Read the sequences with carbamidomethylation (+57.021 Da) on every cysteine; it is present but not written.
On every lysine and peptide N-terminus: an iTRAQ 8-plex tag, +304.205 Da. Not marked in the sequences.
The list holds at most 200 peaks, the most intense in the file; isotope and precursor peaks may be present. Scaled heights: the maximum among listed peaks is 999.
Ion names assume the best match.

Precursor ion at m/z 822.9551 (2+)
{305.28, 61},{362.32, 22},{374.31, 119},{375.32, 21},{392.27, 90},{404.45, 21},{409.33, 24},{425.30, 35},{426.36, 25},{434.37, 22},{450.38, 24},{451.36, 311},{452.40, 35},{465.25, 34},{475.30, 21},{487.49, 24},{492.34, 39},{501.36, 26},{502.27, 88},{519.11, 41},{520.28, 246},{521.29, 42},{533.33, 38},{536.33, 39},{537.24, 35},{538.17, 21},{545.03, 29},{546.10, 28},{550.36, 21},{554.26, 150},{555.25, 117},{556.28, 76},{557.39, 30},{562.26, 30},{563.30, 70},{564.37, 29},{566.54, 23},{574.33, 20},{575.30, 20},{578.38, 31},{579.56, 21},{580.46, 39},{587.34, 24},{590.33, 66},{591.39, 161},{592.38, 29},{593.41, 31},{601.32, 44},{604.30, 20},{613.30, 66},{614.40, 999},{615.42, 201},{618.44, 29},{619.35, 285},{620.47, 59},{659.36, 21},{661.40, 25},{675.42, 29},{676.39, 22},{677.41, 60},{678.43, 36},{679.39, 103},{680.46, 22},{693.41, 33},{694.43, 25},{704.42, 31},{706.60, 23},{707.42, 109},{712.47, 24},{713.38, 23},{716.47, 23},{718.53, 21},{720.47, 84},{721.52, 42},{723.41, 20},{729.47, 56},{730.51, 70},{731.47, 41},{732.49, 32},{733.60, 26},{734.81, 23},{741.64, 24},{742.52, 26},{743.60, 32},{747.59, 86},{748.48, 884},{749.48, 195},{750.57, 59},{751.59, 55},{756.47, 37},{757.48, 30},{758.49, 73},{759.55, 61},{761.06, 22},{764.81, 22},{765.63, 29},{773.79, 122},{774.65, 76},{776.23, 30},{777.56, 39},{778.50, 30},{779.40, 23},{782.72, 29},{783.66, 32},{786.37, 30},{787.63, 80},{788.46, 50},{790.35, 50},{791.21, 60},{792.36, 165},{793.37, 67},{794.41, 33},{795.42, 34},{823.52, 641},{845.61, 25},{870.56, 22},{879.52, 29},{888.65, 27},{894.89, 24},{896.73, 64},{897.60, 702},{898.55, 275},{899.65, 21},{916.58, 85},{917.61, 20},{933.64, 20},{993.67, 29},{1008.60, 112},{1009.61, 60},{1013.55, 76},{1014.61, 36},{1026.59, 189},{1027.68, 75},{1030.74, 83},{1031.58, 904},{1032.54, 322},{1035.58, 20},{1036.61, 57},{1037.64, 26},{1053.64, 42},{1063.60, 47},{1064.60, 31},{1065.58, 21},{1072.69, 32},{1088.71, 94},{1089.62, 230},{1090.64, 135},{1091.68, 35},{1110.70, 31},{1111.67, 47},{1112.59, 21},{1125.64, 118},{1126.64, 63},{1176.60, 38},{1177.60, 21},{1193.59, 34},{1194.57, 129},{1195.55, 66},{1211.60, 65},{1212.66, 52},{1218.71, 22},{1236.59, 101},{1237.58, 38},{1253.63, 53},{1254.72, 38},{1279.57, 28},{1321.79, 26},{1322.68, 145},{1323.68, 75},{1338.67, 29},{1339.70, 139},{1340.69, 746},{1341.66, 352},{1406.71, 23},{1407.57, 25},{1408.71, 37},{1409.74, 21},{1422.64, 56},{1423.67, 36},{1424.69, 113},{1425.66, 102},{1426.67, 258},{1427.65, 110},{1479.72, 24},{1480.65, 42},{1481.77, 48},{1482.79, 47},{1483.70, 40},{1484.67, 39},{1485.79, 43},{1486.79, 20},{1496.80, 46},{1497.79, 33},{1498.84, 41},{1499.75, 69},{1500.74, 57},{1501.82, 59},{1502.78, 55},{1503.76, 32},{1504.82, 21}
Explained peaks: 614.40 [y2], 1031.58 [b7], 748.48 [b4], 897.60 [y5], 1032.54 [b7 M+1], 451.36 [y1], 619.35 [b3], 520.28 [b2], 615.42 [y2 M+1], 749.48 [b4 M+1], 1026.59 [y6], 591.39 [a3], 1194.57 [b8], 1125.64 [y7], 1008.60 [y6-H2O], 1236.59 [y8-NH3], 392.27 [b1], 502.27 [b2-H2O], 916.58 [b6], 720.47 [a4], 1013.55 [b7-H2O], 1027.68 [y6 M+1], 1195.55 [b8 M+1], 1126.64 [y7 M+1], 620.47 [b3 M+1], 729.47 [y3], 521.29 [b2 M+1], 492.34 [a2], 1176.60 [b8-H2O], 1237.58 [y8-NH3 M+1], 452.40 [y1 M+1], 879.52 [y5-H2O], 712.47 [y3-NH3], 434.37 [y1-NH3], 917.61 [b6 M+1]
Plausible peptides:
1) SQVEPADYK 99%
Calculated monoisotopic mass: 1643.8980 Da
Matched intensity: 42%
Cleavages seen: 7 of 8
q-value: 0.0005
Measured neutral mass: 1643.896 Da
Residues the ladder does not order: P5-A6

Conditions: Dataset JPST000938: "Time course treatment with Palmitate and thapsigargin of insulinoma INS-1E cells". Sample organism: Rattus rattus. The digest was prepared with trypsin. How were the spectra acquired? On LTQ Orbitrap Velos, using CID. Fragment m/z values are accurate only to about 0.5.